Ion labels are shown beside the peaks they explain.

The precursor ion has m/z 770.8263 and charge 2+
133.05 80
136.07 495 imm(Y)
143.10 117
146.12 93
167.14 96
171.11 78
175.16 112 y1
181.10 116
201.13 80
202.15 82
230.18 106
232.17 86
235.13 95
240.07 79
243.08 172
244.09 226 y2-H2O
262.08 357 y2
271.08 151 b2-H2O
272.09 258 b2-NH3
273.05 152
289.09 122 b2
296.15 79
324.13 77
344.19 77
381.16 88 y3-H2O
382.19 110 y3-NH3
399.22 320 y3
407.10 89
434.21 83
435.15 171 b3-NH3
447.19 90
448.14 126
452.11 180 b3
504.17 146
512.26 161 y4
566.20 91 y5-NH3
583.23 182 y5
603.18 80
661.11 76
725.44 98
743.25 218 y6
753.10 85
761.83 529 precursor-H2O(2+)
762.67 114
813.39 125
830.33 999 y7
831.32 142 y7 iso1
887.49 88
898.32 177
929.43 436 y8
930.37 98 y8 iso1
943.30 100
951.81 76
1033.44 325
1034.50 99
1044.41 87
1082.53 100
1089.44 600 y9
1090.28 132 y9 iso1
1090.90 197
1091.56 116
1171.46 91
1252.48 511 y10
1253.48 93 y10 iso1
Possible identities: {"QC[+57.0215]YC[+57.0215]VSC[+57.0215]AIHSR": "very strong, 99%"}
Formula: C61H97N21O20S3
Mass error: -0.0 ppm
Explained intensity: 62%
Cleavages seen: 10 of 11
Neutral mass: 1539.638 Da
Order not shown by the fragments: Q1-C2

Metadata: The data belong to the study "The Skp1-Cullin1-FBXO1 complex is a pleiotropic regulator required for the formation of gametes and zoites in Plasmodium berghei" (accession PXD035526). Organism(s): Plasmodium berghei anka. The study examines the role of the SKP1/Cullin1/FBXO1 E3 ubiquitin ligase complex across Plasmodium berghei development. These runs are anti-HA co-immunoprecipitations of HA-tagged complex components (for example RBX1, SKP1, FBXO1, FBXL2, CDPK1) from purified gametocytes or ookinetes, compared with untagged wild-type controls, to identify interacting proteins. Sample details: strain: ANKA; extract: anti-HA co-immunoprecipitation. Fragment tolerance: 0.5 m/z.